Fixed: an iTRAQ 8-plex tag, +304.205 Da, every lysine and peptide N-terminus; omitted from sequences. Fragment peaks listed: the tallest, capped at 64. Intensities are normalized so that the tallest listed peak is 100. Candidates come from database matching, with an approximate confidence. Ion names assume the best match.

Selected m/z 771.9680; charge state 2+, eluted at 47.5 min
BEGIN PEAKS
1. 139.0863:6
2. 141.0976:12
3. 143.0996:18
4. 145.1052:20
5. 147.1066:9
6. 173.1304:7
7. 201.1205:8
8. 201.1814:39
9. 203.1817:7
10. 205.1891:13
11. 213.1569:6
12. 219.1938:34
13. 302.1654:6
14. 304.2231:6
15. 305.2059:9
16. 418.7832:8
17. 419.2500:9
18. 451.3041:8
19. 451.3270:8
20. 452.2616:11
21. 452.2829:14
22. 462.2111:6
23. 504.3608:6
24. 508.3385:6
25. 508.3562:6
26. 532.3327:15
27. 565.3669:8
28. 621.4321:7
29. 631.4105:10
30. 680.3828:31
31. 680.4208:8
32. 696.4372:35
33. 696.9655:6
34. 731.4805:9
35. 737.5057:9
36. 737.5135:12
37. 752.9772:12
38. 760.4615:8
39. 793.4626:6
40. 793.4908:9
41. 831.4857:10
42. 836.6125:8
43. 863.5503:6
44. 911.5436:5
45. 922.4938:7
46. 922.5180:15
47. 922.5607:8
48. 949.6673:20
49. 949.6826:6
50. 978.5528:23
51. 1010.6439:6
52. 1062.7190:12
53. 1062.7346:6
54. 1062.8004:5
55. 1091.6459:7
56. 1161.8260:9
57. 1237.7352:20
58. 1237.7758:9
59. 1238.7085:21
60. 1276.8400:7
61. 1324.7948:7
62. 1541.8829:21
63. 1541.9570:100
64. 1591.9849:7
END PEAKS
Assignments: y1 451.3270 | b1 452.2829 | y2 508.3385 | b2 565.3669 | y3 621.4321 | b3 680.3828 | b4 793.4626 | y5 863.5503 | b5 922.5180 | y6 978.5528 | y7 1091.6459
Putative peptide: FLDLEIGK
Chance of being right: 99%
PTMs: only the fixed ones | Monoisotopic mass: 1541.9279 Da | Share of listed intensity explained: 16% | Bond coverage: 7 of 7 | Source protein: CoA-disulfide reductase (TEU_06045, A0A097QTW0) | Precursor neutral mass: 1541.921 Da

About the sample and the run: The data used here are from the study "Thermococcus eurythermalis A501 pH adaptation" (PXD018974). Derived from Thermococcus eurythermalis. The proteome of the piezophilic hyperthermophilic archaeon Thermococcus eurythermalis A501 was profiled to study cross-stress adaptation. This dataset covers pH adaptation: cells grown at low pH (pH 4) or high pH (pH 9), compared with optimal conditions (85°C, pH 7, 2.3% NaCl), with four replicate cultures per condition quantified by 8-plex iTRAQ. Recorded for this sample: strain: A501; material: cells; medium: Thermococcales rich medium; time: mid-exponential phase; mixed conditions: pH 4, pH 7 (control), pH 9; genome: CP008887-CP008888. Peptides were generated by digestion with trypsin. Instrument used: TripleTOF 5600.